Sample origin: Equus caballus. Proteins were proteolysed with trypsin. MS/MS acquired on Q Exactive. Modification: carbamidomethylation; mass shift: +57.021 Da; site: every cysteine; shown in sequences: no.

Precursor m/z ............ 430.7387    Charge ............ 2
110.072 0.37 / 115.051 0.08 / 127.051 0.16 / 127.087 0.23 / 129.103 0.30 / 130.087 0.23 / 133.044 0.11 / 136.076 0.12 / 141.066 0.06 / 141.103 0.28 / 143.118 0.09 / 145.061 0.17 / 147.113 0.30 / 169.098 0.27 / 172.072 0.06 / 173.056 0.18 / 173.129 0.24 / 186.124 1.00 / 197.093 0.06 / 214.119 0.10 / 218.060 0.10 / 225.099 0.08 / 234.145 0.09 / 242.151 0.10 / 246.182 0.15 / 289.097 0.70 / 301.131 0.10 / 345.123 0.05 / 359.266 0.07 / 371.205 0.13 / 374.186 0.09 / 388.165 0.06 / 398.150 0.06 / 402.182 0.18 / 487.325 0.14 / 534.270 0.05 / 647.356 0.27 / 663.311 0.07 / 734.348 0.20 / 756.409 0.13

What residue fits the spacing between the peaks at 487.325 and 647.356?
The gap is 160.031, which matches cysteine (C) with carbamidomethylation, residue mass 160.031.

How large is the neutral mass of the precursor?
859.463 Da [(m/z − 1.00728) × 2].

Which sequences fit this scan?
NVCGALVK - 99%

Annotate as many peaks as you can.
129.103 y1-H2O, 130.087 y1-NH3, 133.044 imm. C(cam), 147.113 y1, 186.124 a2, 197.093 b2-NH3, 214.119 b2, 242.151 int GAL, 246.182 y2, 289.097 int CGA, 359.266 y3, 388.165 int VCGA, 402.182 int CGAL, 487.325 y5, 647.356 y6
Likely also present: DGGGASLAEYHSK/3 at m/z 431.20, with 173.056 b2, 234.145 y2, 371.205 y3, 534.270 y4, 663.311 y5, 734.348 y6